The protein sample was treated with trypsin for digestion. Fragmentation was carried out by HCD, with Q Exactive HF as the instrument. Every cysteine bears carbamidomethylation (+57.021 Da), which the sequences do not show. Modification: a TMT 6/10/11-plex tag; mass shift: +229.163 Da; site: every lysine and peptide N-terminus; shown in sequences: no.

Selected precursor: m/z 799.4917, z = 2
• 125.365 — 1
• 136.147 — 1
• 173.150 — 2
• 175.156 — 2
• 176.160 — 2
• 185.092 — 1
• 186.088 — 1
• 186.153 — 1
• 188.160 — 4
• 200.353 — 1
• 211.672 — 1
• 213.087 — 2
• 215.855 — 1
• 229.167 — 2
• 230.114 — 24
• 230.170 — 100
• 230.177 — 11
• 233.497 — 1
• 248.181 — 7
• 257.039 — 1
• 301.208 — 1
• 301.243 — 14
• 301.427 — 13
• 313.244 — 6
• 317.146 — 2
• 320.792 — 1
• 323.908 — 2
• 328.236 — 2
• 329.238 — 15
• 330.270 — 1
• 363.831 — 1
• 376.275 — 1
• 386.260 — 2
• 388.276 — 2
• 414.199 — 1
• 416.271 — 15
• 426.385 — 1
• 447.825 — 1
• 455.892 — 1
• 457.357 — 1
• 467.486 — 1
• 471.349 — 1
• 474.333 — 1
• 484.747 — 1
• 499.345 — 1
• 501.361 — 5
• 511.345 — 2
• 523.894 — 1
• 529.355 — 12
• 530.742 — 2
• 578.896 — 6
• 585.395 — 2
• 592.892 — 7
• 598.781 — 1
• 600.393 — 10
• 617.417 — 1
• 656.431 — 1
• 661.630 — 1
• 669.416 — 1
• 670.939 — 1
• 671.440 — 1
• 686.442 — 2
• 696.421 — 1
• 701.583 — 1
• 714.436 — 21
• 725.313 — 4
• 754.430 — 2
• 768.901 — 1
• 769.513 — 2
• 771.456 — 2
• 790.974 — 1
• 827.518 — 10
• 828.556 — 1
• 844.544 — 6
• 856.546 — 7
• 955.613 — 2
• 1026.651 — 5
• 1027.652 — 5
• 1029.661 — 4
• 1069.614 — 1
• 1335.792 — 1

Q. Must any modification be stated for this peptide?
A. No modifications to list.

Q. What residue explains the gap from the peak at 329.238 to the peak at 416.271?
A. A gap of 87.033 fits serine (S), residue mass 87.032.

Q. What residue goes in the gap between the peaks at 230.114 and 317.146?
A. The observed gap, 87.032, agrees with the residue mass of serine (S), 87.032.

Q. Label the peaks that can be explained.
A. y(2) +PN 230.114 | y(3) +S 317.146 | y(4) +P 414.199 | y(5) +K 771.456 | y(8) +ANL 1069.614 | b(1) +V 329.238 | b(2) +S 416.271 | b(3) +L 529.355 | b(4) +A 600.393 | b(5) +N 714.436 | b(6) +L 827.518 | b(7)^2 +K 592.892 | y(2)-NH3 213.087 | y(5)-NH3 754.430 | b(3)-H2O 511.345 | b(5)-H2O 696.421 | a(1) 301.243 | a(2) 388.276 | a(3) 501.361 | a(5) 686.442 | prec-NH3^2 790.974 | internal NLK 585.395 | internal ANLK 656.431 | whole tag 230.170

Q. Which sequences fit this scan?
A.
1. VSLANLKPSPN	99%